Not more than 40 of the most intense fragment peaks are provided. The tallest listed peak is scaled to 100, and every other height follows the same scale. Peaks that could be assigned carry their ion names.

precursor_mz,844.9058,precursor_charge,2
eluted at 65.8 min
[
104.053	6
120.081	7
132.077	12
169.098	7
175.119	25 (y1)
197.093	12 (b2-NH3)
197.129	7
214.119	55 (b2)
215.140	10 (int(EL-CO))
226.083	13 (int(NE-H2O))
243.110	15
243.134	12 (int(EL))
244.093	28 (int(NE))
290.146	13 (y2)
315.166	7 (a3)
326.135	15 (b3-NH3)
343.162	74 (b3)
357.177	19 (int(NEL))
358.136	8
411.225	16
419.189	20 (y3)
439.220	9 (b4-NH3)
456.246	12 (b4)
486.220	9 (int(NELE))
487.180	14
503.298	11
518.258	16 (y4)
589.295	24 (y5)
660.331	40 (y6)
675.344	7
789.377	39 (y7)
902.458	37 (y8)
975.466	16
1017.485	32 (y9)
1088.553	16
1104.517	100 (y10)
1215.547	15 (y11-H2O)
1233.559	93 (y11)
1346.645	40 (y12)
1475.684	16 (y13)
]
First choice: VNELESDLEAAVEDR
Estimated probability: 0.99
Formula: C69H113N19O30
Calculated monoisotopic mass: 1687.7901 Da
Matched intensity: 85%
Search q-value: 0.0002
Observed mass: 1687.797 Da
Residues whose order the peaks leave open: V1-N2

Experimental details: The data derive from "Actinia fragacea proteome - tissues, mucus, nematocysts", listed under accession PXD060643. The material is from Actinia fragacea. Recorded for this sample: extract: SDT buffer protein extract, trypsin digest. The digest was prepared with trypsin. The measurements used Q Exactive HF as the mass spectrometer and HCD for fragmentation.